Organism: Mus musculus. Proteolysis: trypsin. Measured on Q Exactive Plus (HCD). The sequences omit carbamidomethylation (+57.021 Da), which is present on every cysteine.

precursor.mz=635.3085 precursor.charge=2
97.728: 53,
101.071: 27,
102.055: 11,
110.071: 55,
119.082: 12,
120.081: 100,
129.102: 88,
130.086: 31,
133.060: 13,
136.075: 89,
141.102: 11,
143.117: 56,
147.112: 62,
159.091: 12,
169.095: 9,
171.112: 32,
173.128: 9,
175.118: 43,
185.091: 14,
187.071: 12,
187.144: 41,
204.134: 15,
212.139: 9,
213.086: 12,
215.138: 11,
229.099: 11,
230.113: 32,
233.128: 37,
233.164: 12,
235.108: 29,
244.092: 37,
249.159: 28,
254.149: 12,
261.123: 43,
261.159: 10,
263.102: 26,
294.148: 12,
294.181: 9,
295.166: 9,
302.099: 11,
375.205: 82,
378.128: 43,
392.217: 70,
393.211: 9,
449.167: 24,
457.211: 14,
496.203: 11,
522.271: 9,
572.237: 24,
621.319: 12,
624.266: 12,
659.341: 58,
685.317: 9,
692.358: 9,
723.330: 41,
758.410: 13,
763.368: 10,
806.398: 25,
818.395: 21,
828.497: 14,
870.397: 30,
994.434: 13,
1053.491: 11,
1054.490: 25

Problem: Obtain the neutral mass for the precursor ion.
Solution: Neutral mass = 2 × (m/z − 1.00728) = 1268.602 Da.

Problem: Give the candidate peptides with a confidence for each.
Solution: GITQNALDYM(ox)K
Estimated confidence: almost certain

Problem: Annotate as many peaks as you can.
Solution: 147.112 y1, 294.148 y2, 457.211 y3, 572.237 y4, 685.317 y5, 870.397 y7, 171.112 b2, 129.102 y1-H2O, 130.086 y1-NH3, 393.211 y3-CH4SO, 621.319 y5-CH4SO, 692.358 y6-CH4SO, 806.398 y7-CH4SO, 254.149 b3-H2O, 143.117 a2, 101.071 Q immonium, 136.075 Y immonium

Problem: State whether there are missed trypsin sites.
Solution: None present.

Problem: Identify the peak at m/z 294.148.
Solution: Assignment for m/z 294.148: y2, i.e. the last 2 residues (MK), charge 1+.